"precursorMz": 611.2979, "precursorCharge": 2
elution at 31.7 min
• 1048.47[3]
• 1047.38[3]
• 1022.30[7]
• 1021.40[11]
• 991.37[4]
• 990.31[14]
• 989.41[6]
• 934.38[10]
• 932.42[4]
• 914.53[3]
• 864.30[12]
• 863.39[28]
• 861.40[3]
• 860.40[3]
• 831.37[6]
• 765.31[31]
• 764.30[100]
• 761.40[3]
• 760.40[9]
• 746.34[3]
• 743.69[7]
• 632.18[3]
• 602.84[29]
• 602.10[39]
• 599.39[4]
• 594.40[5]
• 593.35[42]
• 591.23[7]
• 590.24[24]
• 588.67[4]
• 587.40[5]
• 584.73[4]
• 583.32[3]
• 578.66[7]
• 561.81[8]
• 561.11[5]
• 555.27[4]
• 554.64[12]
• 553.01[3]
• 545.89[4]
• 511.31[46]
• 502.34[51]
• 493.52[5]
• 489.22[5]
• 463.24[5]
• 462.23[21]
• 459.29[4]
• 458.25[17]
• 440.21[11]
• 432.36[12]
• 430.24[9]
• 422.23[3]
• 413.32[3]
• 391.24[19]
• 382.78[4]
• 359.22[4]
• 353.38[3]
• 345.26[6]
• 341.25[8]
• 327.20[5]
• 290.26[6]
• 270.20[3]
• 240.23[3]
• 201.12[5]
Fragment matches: 201.12 -> b2; 270.20 -> b3-H2O; 290.26 -> y2; 341.25 -> b4-H2O; 359.22 -> b4; 382.78 -> y6²⁺; 391.24 -> y3; 430.24 -> a5; 432.36 -> y7²⁺; 440.21 -> b5-H2O; 458.25 -> b5; 459.29 -> b5 isotope; 462.23 -> y4; 463.24 -> y4 isotope; 502.34 -> y9-H2O²⁺; 511.31 -> y9²⁺; 554.64 -> y10²⁺; 590.24 -> y5; 591.23 -> y5 isotope; 602.10 -> precursor-H2O²⁺; 632.18 -> b6; 746.34 -> y6-H2O; 760.40 -> b7; 761.40 -> b7 isotope; 764.30 -> y6; 765.31 -> y6 isotope; 831.37 -> b8; 863.39 -> y7; 864.30 -> y7 isotope; 932.42 -> b9; 934.38 -> y8; 1021.40 -> y9; 1022.30 -> y9 isotope; 1047.38 -> b10
Hits: {"LSSAVC(+71.04)QATDR": 0.90}
Theoretical neutral mass: 1220.5819 Da
Share of listed intensity explained: 72%
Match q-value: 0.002
Order not shown by the fragments: none

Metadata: The sample material stems from Magallana gigas. Experimental condition: material: gill mitochondria; extract: phosphoprotein-enriched mitochondrial proteins. Digestion was done with trypsin. Fragmentation type: CID. MS2 resolution: low (0.5 m/z tolerance).